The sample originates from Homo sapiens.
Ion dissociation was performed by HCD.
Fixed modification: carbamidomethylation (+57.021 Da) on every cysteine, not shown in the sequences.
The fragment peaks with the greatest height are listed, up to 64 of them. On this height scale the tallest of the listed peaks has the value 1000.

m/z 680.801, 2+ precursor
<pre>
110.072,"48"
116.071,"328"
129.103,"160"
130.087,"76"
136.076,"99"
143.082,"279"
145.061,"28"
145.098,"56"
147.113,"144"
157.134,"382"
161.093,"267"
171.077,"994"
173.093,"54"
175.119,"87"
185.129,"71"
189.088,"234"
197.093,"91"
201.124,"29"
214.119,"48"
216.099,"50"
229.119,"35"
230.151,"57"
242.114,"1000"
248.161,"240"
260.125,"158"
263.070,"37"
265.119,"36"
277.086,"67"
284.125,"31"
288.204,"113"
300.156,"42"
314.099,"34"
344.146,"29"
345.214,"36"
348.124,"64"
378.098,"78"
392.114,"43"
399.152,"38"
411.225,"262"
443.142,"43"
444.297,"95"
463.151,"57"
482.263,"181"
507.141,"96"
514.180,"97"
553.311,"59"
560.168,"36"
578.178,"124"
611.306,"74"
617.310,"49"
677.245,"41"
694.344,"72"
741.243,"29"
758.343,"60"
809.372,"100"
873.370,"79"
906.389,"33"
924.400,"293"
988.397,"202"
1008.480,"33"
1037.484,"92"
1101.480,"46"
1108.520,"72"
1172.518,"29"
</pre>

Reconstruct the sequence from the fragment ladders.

Precursor neutral mass is 1359.587 Da (m/z 680.801, charge state 2+).

The y series goes from the C-terminus, and its starting value is water plus a proton (19.018):
y1 147.113: +128.095 = K
y2 248.161: +101.048 = T
y3 411.225: +163.064 = Y
y4 482.263: +71.038 = A
y5 611.306: +129.043 = E
y6 758.343: +147.037 = M(+15.99)
y7 873.370: +115.027 = D
y8 988.397: +115.027 = D
y9 1101.480: +113.083 = L/I
y10 1172.518: +71.038 = A
Going from the last y ion to the whole peptide (MH+): 188.08 = maybe G + M, or S + T; order not shown

b ions read from the N-terminal end; the starting point is a proton (1.007):
b2 189.088: +188.081 = maybe G + M, or S + T; order not shown
b3 260.125: +71.037 = A

These singly charged ions give only part of the sequence: <gap 188.081>ALDDM(+15.99)EAYTK. Leu and Ile weigh the same, so both are written L.

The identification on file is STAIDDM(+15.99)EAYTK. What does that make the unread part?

188.081 = ST (calculated 188.080)
Total: 1359.586 Da calculated, 1359.587 Da from the precursor.

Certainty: 99%
Fragment annotation: 242.114 b3-18 | 171.077 b2-18 | 157.134 internal AI-28 | 924.400 y8-64 | 161.093 a2 | 411.225 y3 | 248.161 y2 | 189.088 b2 | 988.397 y8 | 482.263 y4 | 129.103 y1-18 | 260.125 b3 | 147.113 y1 | 809.372 y7-64 | 136.076 imm Y | 507.141 internal DDM(+15.99)E | 1037.484 y9-64 | 873.370 y7 | 378.098 internal DDM(+15.99) | 130.087 y1-17 | 611.306 y5 | 1108.520 y10-64 | 694.344 y6-64 | 185.129 internal AI | 277.086 internal M(+15.99)E | 348.124 internal M(+15.99)EA | 758.343 y6 | 463.151 internal DM(+15.99)EA | 230.151 y2-18 | 145.098 internal TA-28 | 173.093 internal TA | 1101.480 y9 | 392.114 internal DM(+15.99)E | 300.156 internal AID | 263.070 internal DM(+15.99) | 265.119 internal YT | 229.119 internal ID | 1172.518 y10 | 201.124 internal ID-28 | 344.146 internal IDD